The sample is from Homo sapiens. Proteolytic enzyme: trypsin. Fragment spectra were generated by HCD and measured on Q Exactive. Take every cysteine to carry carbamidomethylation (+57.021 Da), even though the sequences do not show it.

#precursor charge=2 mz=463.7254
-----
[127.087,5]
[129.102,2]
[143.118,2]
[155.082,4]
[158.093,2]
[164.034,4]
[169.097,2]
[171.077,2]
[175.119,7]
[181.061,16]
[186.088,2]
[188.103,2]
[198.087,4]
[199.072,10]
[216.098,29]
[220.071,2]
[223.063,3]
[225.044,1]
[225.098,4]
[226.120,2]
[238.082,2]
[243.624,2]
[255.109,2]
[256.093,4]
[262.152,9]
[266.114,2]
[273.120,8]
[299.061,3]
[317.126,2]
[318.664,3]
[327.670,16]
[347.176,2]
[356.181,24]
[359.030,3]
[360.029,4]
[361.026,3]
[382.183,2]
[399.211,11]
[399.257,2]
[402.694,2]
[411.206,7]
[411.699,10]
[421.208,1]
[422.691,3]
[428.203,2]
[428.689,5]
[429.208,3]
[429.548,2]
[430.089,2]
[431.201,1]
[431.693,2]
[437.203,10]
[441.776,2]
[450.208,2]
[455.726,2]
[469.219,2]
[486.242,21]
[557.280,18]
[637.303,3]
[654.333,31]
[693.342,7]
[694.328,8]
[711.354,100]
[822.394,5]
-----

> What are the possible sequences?
SQGPASHSR (prob. 99%)

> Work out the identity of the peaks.
127.087: internal GP-CO, 155.082: internal GP, 158.093: y1-NH3, 169.097: internal PA, 175.119: y1, 186.088: internal QG, 188.103: a2, 198.087: b2-H2O, 199.072: b2-NH3, 216.098: b2, 225.098: internal SH, 226.120: internal GPA, 243.624: y4++, 255.109: b3-H2O, 256.093: b3-NH3, 262.152: y2, 273.120: b3, 318.664: y6-H2O++, 327.670: y6++, 347.176: y7-H2O++, 356.181: y7++, 382.183: y3-NH3, 399.211: y3, 411.206: y8-H2O++, 411.699: y8-NH3++, 469.219: y4-NH3, 486.242: y4, 557.280: y5, 637.303: y6-NH3, 654.333: y6, 693.342: y7-H2O, 694.328: y7-NH3, 711.354: y7, 822.394: y8-NH3

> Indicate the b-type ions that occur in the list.
b2 and b3.